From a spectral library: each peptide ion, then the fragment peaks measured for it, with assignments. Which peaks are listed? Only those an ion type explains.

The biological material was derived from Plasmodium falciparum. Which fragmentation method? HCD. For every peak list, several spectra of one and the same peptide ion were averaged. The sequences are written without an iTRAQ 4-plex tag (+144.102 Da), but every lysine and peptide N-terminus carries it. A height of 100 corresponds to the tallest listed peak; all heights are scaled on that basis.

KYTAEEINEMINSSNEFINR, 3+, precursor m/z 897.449
m/z 136.076 intensiteit 18.9 [imm(Y)]
m/z 145.108 intensiteit 11.7 [cleaved tag]
m/z 272.135 intensiteit 7.7 [y2-NH3]
m/z 376.730 intensiteit 8.2 [b4++]
m/z 402.245 intensiteit 14.1 [y3]
m/z 441.252 intensiteit 39.3 [b5++]
m/z 505.773 intensiteit 100.0 [b6++]
m/z 549.314 intensiteit 20.4 [y4]
m/z 562.315 intensiteit 35.1 [b7++]
m/z 580.369 intensiteit 5.4 [b2]
m/z 610.330 intensiteit 8.4 [b8-H2O++]
m/z 610.831 intensiteit 10.2 [b8-H2O++ isotope]
m/z 619.337 intensiteit 56.0 [b8++]
m/z 660.348 intensiteit 5.2 [y5-H2O]
m/z 663.406 intensiteit 5.9 [b3-H2O]
m/z 674.850 intensiteit 6.6 [b9-H2O++]
m/z 675.346 intensiteit 12.8 [b9-NH3++]
m/z 683.858 intensiteit 44.2 [b9++]
m/z 752.458 intensiteit 8.9 [b4]
m/z 792.404 intensiteit 7.2 [y6]
m/z 881.500 intensiteit 15.3 [b5]
m/z 966.459 intensiteit 14.1 [y8]
m/z 1010.541 intensiteit 22.6 [b6]
m/z 1063.477 intensiteit 5.2 [y9-NH3]
m/z 1080.506 intensiteit 11.3 [y9]
Est. probability: 99%

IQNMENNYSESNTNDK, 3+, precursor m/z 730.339
m/z 101.071 intensiteit 8.2 [imm(Q)]
m/z 102.055 intensiteit 12.8 [imm(E)]
m/z 104.053 intensiteit 9.1 [imm(M)]
m/z 136.076 intensiteit 100.0 [imm(Y)]
m/z 145.109 intensiteit 26.0 [cleaved tag]
m/z 184.072 intensiteit 16.8 [int(SN-H2O)]
m/z 198.088 intensiteit 5.3 [int(NT-H2O)]
m/z 199.072 intensiteit 7.6 [int(SE-H2O)]
m/z 201.099 intensiteit 5.9 [int(NN-CO)]
m/z 202.083 intensiteit 16.8 [int(SN)]
m/z 216.098 intensiteit 12.3 [int(NT)]
m/z 217.083 intensiteit 9.6 [int(SE)]
m/z 226.083 intensiteit 9.7 [int(EN-H2O)]
m/z 229.094 intensiteit 33.1 [int(NN)]
m/z 230.078 intensiteit 18.2 [int(ND)]
m/z 244.093 intensiteit 5.9 [int(EN)]
m/z 258.194 intensiteit 6.0 [b1]
m/z 291.216 intensiteit 92.5 [y1]
m/z 386.254 intensiteit 7.8 [b2]
m/z 406.242 intensiteit 15.4 [y2]
m/z 500.297 intensiteit 29.0 [b3]
m/z 520.286 intensiteit 20.0 [y3]
m/z 603.336 intensiteit 6.9 [a4]
m/z 621.333 intensiteit 18.2 [y4]
m/z 631.340 intensiteit 23.5 [b4]
m/z 735.376 intensiteit 11.0 [y5]
m/z 760.381 intensiteit 32.6 [b5]
m/z 805.385 intensiteit 8.3 [y6-NH3]
m/z 822.411 intensiteit 24.2 [y6]
m/z 874.424 intensiteit 18.8 [b6]
m/z 951.454 intensiteit 14.4 [y7]
m/z 971.440 intensiteit 9.2 [b7-NH3]
m/z 988.468 intensiteit 28.6 [b7]
m/z 1021.463 intensiteit 13.7 [y8-NH3]
m/z 1038.486 intensiteit 24.9 [y8]
Est. probability: 99%